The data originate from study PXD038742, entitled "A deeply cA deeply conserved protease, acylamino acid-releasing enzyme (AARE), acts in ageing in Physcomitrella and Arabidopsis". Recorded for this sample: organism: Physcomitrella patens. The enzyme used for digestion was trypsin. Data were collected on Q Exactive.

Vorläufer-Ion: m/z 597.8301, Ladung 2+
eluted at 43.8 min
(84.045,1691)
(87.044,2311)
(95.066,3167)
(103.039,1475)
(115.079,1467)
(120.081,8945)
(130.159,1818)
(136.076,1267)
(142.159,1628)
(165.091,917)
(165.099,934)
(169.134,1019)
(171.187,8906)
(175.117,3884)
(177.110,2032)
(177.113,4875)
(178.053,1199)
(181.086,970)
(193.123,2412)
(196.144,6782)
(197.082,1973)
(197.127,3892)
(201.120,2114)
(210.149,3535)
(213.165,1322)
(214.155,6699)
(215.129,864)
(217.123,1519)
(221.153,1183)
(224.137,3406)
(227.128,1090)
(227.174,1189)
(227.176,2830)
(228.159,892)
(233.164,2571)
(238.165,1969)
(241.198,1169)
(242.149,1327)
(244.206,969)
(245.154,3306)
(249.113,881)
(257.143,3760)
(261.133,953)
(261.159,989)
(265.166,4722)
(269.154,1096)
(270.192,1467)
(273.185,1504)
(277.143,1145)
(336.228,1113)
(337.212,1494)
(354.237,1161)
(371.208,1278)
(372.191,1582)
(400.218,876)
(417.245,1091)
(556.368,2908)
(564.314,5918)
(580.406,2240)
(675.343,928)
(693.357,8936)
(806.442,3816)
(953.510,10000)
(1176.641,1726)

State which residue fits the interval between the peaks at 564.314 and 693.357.
The gap is 129.043, which matches glutamate (E), residue mass 129.043.

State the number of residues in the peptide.
Residue count: 9.

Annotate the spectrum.
175.117 -> y1, 417.245 -> y3, 564.314 -> y4, 693.357 -> y5, 806.442 -> y6, 953.510 -> y7, 242.149 -> b2, 400.218 -> y3-NH3, 675.343 -> y5-H2O, 224.137 -> b2-H2O, 371.208 -> b3-H2O, 372.191 -> b3-NH3, 214.155 -> a2, 84.045 -> E-H2O immonium, 120.081 -> F immonium

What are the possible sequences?
QIFIEFLER, near certain, 99%

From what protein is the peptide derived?
magnesium-protoporphyrin IX monomethyl ester (oxidative) cyclase (LOC112288601, A0A2K1JTW3, Physcomitrium patens), residues 144 to 152.

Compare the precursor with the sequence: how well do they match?
The mass error is +1.0 ppm, as the calculated m/z is 597.8295.